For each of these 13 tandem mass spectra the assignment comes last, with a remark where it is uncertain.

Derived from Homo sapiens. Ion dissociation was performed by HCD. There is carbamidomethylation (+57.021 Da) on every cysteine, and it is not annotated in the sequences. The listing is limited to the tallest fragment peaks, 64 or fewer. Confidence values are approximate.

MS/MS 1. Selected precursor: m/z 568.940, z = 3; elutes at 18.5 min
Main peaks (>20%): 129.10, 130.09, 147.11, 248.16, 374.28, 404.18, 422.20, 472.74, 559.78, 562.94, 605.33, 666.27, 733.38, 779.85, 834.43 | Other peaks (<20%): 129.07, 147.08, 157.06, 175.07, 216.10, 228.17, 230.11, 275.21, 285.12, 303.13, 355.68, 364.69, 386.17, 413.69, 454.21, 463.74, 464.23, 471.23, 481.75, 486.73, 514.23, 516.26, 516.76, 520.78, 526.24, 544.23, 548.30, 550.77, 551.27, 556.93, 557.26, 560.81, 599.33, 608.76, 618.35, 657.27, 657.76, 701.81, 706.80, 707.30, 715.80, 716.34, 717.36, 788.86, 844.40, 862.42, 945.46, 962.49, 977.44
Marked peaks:
129.10	y1-H2O
562.94	precursor-H2O^3
147.11	y1
666.27	b11^2
733.38	y6
130.09	y1-NH3
422.20	b7^2
374.28	y3
779.85	b13^2
716.34	y6-NH3
715.80	b12^2
657.76	b11-NH3^2
364.69	b6^2
977.44	y8
275.21	y2
862.42	y7
599.33	b5
544.23	b9^2
471.23	b4
657.27	b11-H2O^2
707.30	b12-NH3^2
228.17	internal-VK
706.80	b12-H2O^2
618.35	y5
701.81	y12-H2O^2
355.68	b6-H2O^2
413.69	b7-NH3^2
486.73	b8^2
608.76	b10^2
844.40	y7-H2O
454.21	b4-NH3
Assignment: QRGEKEDEDEDVKK (very strong)

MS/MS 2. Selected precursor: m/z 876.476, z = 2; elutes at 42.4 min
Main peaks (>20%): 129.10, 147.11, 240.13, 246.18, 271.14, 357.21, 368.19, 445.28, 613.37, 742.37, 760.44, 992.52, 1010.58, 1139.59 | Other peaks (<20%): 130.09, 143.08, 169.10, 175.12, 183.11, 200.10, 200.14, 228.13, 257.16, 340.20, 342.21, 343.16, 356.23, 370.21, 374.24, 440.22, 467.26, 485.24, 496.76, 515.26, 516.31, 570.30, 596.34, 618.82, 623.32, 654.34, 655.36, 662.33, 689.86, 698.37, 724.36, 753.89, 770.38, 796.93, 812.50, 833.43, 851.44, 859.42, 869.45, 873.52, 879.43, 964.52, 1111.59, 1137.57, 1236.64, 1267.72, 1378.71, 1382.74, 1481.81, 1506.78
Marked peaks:
613.37	y6
271.14	b3
1139.59	b10
368.19	internal-PAAQ
760.44	y7
992.52	b9
1010.58	y9
246.18	y2
445.28	y4
129.10	y1-H2O
240.13	internal-PAA
742.37	b7
147.11	y1
357.21	y3-NH3
1382.74	y12
873.52	y8
467.26	internal-PAAQV
200.10	internal-AQ
879.43	b8
724.36	b7-H2O
851.44	a8
1378.71	b13
374.24	y3
200.14	internal-QV-CO
143.08	b2
964.52	a9
370.21	b4
1236.64	b11
356.23	y3-H2O
1111.59	a10
169.10	internal-PA
689.86	b13^2
130.09	y1-NH3
1506.78	b14
496.76	b9^2
654.34	b12^2
1267.72	y11
570.30	b10^2
516.31	y5
228.13	internal-QV
440.22	b8^2
343.16	internal-QVD
485.24	b5
1481.81	y13
342.21	a4
796.93	y14-NH3^2
753.89	b14^2
618.82	b11^2
596.34	y6-NH3
Assignment: AAQVDKEHLFPAAQVK (very strong)

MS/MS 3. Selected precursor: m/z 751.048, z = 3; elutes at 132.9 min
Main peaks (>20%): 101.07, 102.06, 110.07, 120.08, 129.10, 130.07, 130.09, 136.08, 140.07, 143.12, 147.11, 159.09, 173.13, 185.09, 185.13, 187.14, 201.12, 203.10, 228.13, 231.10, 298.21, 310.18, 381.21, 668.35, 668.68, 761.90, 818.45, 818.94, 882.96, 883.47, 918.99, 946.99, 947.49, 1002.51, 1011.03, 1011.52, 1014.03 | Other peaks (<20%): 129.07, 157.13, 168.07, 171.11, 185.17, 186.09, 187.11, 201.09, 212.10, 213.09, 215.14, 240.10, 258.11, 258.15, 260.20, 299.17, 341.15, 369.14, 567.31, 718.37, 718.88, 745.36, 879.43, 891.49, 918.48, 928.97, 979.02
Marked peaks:
203.10	a2
947.49	y17^2 isotope
136.08	imm(Y)
946.99	y17^2
129.10	y1-H2O
147.11	y1
231.10	b2
1011.52	y18^2 isotope
101.07	imm(Q)
761.90	y13^2
130.09	y1-NH3
1002.51	y18-NH3^2
818.94	y14^2 isotope
883.47	y15^2 isotope
310.18	y2
818.45	y14^2
1011.03	y18^2
102.06	imm(E)
882.96	y15^2
381.21	y3
918.99	y16^2 isotope
918.48	y16^2
240.10	internal-GAE-H2O
213.09	b2-H2O
341.15	b3-H2O
258.15	internal-SVA
745.36	precursor-NH3^3
567.31	y5
718.88	y12^2 isotope
718.37	y12^2
258.11	internal-GAE
Assignment: TEQGAELSNEERNLLSVAYK (very strong)

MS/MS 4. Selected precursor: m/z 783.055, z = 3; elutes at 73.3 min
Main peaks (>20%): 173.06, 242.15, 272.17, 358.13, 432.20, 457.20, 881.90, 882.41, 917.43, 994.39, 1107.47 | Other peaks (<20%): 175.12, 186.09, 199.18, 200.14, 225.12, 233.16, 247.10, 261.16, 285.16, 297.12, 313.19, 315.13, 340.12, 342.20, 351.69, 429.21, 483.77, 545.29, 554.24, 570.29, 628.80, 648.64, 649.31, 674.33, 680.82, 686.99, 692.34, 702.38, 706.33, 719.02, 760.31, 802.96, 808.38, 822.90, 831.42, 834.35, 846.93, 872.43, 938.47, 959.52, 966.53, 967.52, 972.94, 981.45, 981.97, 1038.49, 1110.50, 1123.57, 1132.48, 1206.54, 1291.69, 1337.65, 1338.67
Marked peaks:
917.43	y15^2
882.41	y14^2 isotope
881.90	y14^2
808.38	y13^2
702.38	y6
313.19	internal-LQA
972.94	y16-NH3^2
831.42	y7
981.45	y16^2
175.12	y1
692.34	y17^3
706.33	y11^2
959.52	y8
351.69	y6^2
Assignment: SGKLQAFGFCEYKEPESTLR (strong)

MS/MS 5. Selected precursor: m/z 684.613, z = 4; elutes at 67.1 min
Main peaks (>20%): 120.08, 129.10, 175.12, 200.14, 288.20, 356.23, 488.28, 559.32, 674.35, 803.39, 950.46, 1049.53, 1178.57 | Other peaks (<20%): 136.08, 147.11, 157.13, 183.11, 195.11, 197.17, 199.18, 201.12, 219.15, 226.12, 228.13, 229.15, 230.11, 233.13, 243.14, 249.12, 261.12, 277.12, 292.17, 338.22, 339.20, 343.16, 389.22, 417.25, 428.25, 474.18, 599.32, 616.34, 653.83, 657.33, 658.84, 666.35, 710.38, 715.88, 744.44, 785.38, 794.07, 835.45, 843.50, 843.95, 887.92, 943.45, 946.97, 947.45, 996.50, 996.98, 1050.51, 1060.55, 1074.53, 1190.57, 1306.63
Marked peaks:
950.46	y8
674.35	y6
803.39	y7
559.32	y5
288.20	y2
488.28	y4
1049.53	y9
120.08	imm(F)
1178.57	y10
356.23	b3
200.14	internal-NL-CO
175.12	y1
226.12	b2-NH3
389.22	internal-PYK
339.20	b3-NH3
616.34	b5
233.13	internal-PY-CO
338.22	b3-H2O
946.97	y16^2
417.25	y3
843.95	b14^2
996.50	y17^2
201.12	internal-VT
136.08	imm(Y)
261.12	internal-PY
277.12	internal-FE
744.44	b6
794.07	y20^3
710.38	y12^2
243.14	b2
835.45	b14-NH3^2
183.11	internal-VT-H2O
785.38	y7-H2O
230.11	internal-TQ
474.18	internal-TQDE
1060.55	y18^2
653.83	y11^2
249.12	internal-FE-CO
599.32	b5-NH3
887.92	y15-NH3^2
658.84	b11^2
292.17	internal-YK
228.13	internal-NL
Assignment: KNLPYKVTQDELKEVFEDAAEIR (very strong)

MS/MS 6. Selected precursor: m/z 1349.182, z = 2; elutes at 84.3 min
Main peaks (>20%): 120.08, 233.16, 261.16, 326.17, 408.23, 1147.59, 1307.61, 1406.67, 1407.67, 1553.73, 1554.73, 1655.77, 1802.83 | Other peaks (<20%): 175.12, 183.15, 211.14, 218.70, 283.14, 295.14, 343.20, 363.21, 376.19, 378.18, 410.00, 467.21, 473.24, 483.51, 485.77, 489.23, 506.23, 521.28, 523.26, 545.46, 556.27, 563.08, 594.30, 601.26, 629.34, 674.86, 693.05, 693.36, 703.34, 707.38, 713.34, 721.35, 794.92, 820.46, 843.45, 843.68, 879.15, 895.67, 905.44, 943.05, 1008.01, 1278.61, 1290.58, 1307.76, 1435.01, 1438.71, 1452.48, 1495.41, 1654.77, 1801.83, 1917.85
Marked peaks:
261.16	b2
326.17	internal-PLD
233.16	a2
408.23	b3
1147.59	y10
120.08	imm(F)
594.30	y5
376.19	y3
707.38	y6
523.26	y4
175.12	y1
820.46	y7
473.24	internal-PLDF
721.35	internal-PLDFTF
489.23	internal-YPLD
506.23	y4-NH3
521.28	internal-FYPL
Assignment: LFFYPLDFTFVCPTEIIAFSNR (strong)

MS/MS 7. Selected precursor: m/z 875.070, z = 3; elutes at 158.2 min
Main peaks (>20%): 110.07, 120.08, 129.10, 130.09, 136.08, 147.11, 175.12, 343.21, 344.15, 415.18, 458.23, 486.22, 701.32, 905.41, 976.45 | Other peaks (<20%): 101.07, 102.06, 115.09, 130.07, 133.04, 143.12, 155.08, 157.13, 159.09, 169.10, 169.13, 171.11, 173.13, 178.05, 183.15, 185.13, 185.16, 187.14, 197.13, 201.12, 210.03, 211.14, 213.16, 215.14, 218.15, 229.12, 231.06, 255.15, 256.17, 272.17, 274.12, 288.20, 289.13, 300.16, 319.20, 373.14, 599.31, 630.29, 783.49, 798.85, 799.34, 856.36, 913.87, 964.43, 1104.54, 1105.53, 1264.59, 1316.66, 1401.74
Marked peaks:
120.08	imm(F)
343.21	y3
905.41	y9
344.15	b3
976.45	y10
458.23	y4
486.22	b5
415.18	b4
175.12	y1
701.32	y7
798.85	y16^2
256.17	internal-IAA
185.13	internal-IA
856.36	y17^2
201.12	internal-DI-CO
272.17	y2
630.29	y6
1264.59	y12
185.16	internal-LV-CO
133.04	imm(C(cam))
157.13	internal-IA-CO
599.31	b6
231.06	b2
300.16	internal-DIA
255.15	y2-NH3
913.87	y18^2
289.13	internal-CK
1104.54	y11
213.16	internal-LV
169.10	internal-AP
229.12	internal-DI
Assignment: DDIAALVVDN[Deamidated]GSGMCKAGFAGDDAPR (moderate) or DDIAALVVDNGSGMCKAGFAGDDAPR via the M+1 peak (very weak)

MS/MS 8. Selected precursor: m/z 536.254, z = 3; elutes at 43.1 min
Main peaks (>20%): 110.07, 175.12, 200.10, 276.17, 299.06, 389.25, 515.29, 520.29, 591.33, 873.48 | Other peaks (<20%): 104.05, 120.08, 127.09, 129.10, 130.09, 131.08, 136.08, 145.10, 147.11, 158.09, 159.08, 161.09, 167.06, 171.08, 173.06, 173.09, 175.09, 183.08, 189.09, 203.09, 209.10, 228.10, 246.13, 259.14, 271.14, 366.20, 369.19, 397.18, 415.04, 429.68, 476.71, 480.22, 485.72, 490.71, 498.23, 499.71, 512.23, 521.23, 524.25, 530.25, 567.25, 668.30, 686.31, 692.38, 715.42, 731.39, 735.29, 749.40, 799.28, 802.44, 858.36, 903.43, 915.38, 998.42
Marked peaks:
520.29	y4
591.33	y5
389.25	y3
175.12	y1
276.17	y2
110.07	imm(H)
499.71	b11-H2O^2
915.38	b10
749.40	y7
259.14	y2-NH3
498.23	b5
161.09	a2
397.18	b4
692.38	y6
998.42	b11-H2O
189.09	b2
858.36	b9
104.05	imm(M)
159.08	internal-SA
366.20	y7-H2O^2
175.09	internal-AM-CO
369.19	a4
567.25	b6-H2O
173.09	internal-TA
530.25	precursor-H2O^3
731.39	y7-H2O
686.31	b7
429.68	b9^2
158.09	y1-NH3
131.08	internal-SA-CO
203.09	internal-AM
145.10	internal-TA-CO
173.06	internal-GD
480.22	b5-H2O
668.30	b7-H2O
171.08	b2-H2O
209.10	internal-AH
903.43	y9-H2O
Assignment: TSAHTSTGDGTAMITR (very strong)

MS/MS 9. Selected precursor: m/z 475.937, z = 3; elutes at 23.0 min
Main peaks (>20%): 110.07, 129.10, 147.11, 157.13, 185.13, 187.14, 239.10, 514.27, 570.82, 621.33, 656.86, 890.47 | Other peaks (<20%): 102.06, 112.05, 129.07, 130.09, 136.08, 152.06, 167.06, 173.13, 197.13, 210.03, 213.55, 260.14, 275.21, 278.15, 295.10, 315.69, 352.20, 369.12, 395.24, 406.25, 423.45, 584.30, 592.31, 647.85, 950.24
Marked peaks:
656.86	y12^2
129.10	y1-H2O
514.27	y9^2
157.13	a2
147.11	y1
185.13	b2
110.07	imm(H)
621.33	y11^2
570.82	y10^2
890.47	y8
647.85	y12-H2O^2
275.21	y2
406.25	y3
352.20	internal-TLH
592.31	y5
130.09	y1-NH3
260.14	internal-MK
Assignment: IATLHAQVADMKK (very strong)

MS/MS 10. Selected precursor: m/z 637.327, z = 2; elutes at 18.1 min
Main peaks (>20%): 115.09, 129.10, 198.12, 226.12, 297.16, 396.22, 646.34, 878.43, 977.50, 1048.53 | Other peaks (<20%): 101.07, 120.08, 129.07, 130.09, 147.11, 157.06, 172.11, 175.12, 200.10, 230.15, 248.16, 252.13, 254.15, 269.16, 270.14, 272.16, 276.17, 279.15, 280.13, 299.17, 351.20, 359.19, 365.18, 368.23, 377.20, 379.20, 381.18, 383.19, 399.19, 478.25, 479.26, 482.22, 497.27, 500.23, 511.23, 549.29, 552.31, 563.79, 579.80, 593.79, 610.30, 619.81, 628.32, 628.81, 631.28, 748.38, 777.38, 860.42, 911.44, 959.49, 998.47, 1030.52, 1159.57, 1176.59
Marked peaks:
226.12	b2
297.16	b3
646.34	y6
1048.53	y10
878.43	y8
198.12	a2
977.50	y9
396.22	b4
129.10	y1-H2O
248.16	y2
777.38	y7
628.81	precursor-NH3^2
579.80	y11-H2O^2
368.23	a4
478.25	y4
399.19	internal-PATE
147.11	y1
1159.57	y11-NH3
479.26	b5-H2O
200.10	internal-QA
1176.59	y11
497.27	b5
252.13	internal-PAT-H2O
359.19	y3-H2O
377.20	y3
610.30	b6-H2O
500.23	internal-PATET
299.17	internal-QAV
101.07	imm(Q)
130.09	y1-NH3
230.15	y2-H2O
1030.52	y10-H2O
379.20	b4-NH3
270.14	internal-PAT
172.11	internal-QA-CO
280.13	b3-NH3
860.42	y8-H2O
272.16	internal-AVT
269.16	a3
549.29	y5
254.15	internal-AVT-H2O
279.15	b3-H2O
959.49	y9-H2O
Assignment: PQAVTMPATETK (very strong)

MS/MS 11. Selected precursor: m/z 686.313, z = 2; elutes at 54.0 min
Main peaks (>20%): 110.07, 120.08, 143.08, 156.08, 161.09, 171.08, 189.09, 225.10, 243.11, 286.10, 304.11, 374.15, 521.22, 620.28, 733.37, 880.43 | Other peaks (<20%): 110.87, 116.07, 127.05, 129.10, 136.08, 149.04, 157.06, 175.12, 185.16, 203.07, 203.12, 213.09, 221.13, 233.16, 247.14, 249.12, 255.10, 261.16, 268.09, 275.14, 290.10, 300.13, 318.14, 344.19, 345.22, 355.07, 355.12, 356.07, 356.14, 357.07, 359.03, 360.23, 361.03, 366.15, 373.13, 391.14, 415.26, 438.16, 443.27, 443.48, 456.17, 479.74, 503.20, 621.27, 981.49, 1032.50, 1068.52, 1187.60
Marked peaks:
156.08	y1
243.11	y2
521.22	y4
620.28	y5
110.07	imm(H)
161.09	a2
286.10	b3-H2O
120.08	imm(F)
374.15	y3
189.09	b2
225.10	y2-H2O
733.37	y6
171.08	b2-H2O
304.11	b3
880.43	y7
203.07	internal-SD
249.12	internal-TF
290.10	internal-SDS
360.23	internal-FLV
356.14	y3-H2O
247.14	internal-VF
391.14	b4
503.20	y4-H2O
1068.52	y9
261.16	internal-FL
981.49	y8
233.16	internal-FL-CO
366.15	internal-FMS
373.13	b4-H2O
221.13	internal-TF-CO
Assignment: TSDSTFLVFMSH (very strong)

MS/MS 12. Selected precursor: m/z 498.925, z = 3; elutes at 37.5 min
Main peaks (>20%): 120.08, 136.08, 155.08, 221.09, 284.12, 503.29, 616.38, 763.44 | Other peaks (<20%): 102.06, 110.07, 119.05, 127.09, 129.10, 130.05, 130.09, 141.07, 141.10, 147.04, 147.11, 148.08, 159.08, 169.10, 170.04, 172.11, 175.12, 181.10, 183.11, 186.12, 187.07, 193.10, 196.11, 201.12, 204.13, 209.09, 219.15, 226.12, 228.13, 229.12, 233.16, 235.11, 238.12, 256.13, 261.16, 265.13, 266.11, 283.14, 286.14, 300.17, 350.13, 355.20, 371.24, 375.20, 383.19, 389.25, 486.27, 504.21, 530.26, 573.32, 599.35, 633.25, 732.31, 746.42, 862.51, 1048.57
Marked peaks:
136.08	imm(Y)
120.08	imm(F)
284.12	internal-GEP
503.29	y5
763.44	y7
221.09	b2
616.38	y6
155.08	internal-PG
187.07	internal-GE
389.25	y4
102.06	imm(E)
383.19	internal-PGEV
186.12	y2-H2O
193.10	a2
486.27	y5-NH3
127.09	internal-PG-CO
633.25	b6
862.51	y8
266.11	internal-GEP-H2O
573.32	y11^2
204.13	y2
159.08	internal-GE-CO
286.14	internal-GEV
350.13	b3
1048.57	y10
300.17	internal-NKG
201.12	internal-EV-CO
261.16	y3
375.20	internal-FIN
530.26	internal-PGEVF
746.42	y7-NH3
371.24	y4-H2O
229.12	internal-EV
599.35	y6-NH3
504.21	b5
732.31	b7
228.13	internal-IN
Assignment: YGEPGEVFINKGKG (very strong)

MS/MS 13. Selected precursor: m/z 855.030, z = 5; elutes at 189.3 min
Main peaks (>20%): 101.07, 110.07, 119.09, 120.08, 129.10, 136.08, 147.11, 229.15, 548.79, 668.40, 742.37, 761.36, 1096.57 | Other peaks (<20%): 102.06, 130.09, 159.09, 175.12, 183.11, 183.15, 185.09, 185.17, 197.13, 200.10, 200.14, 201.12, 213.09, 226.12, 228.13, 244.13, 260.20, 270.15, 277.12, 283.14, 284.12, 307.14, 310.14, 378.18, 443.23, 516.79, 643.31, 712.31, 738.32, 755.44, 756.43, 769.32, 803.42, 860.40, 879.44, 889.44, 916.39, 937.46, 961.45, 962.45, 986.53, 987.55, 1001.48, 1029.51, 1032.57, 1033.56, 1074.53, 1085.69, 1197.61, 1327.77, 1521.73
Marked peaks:
120.08	imm(F)
129.10	y1-H2O
136.08	imm(Y)
110.07	imm(H)
147.11	y1
761.36	y13^2
101.07	imm(Q)
185.09	a2
916.39	b9
1521.73	y13
769.32	b8
130.09	y1-NH3
378.18	y3
307.14	y2
310.14	b3
102.06	imm(E)
937.46	y8
213.09	b2
283.14	internal-PGQ
200.10	internal-AAG
Assignment: DPPMEAAGFTAQVIILNHPGQISAGYAPVLDCHTAHIACK (strong)